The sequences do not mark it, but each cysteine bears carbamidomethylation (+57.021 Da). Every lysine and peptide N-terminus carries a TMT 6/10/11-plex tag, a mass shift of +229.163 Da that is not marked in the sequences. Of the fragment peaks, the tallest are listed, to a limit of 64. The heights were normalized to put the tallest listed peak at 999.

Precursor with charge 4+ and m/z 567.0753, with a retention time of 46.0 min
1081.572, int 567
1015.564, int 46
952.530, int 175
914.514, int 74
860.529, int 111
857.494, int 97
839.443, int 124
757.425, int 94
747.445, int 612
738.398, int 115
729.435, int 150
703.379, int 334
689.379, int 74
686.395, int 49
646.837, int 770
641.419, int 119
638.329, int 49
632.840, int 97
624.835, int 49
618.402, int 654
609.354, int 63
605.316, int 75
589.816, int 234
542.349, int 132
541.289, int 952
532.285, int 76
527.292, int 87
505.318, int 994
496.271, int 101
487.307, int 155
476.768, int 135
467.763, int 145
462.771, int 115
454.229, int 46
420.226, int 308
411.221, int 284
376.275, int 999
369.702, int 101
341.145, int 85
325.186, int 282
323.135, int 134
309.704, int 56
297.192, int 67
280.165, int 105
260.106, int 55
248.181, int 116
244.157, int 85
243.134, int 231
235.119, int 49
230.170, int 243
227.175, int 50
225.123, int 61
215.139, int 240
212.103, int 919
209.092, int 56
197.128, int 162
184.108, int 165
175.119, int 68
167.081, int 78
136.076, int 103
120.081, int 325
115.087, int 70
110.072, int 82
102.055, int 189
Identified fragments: 376.28: y1; 505.32: y2; 618.40: y3; 309.70: y3^2; 747.45: y4; 860.53: y5; 487.31: y6^2; 496.27: b2; 609.35: b3; 738.40: b4; 369.70: b4^2; 839.44: b5; 420.23: b5^2; 952.53: b6; 476.77: b6^2; 1081.57: b7; 541.29: b7^2; 589.82: b8^2; 646.84: b9^2; 703.38: b10^2; 244.16: y2-H2O^2; 729.44: y4-H2O; 411.22: b5-H2O^2; 467.76: b6-H2O^2; 532.29: b7-H2O^2; 638.33: b9-NH3^2; 184.11: internal PN-CO; 197.13: internal TI-H2O; 212.10: internal PN; 215.14: internal TI; 225.12: internal LE-H2O; 227.18: internal LL; 243.13: internal LE; 323.14: internal EPN-H2O; 325.19: internal PNL; 341.15: internal EPN; 454.23: internal IEPN; 102.06: imm(E); 110.07: imm(H); 230.17: intact tag
Candidates:
- EHLETIEPNLLELEK [99%]
PTMs: only the fixed ones
Calculated monoisotopic mass: 2264.2670 Da
Precursor error: +2.3 ppm
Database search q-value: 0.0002
From protein: Chemotaxis protein CheA (E8L03_05850, A0ABX6ND03)
Position in protein: 20-34
Precursor neutral mass: 2264.272 Da

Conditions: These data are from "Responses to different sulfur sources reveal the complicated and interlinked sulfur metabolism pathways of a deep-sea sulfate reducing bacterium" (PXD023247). Organism of origin: Oceanidesulfovibrio marinus. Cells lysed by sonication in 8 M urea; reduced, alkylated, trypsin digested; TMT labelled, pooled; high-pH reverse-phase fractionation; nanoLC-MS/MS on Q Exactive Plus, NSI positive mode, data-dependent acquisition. The sample: run type: fraction series; strain: CS1; material: cells. Protein cleavage by trypsin. Peptides were fragmented with HCD and the spectra were recorded on Q Exactive Plus.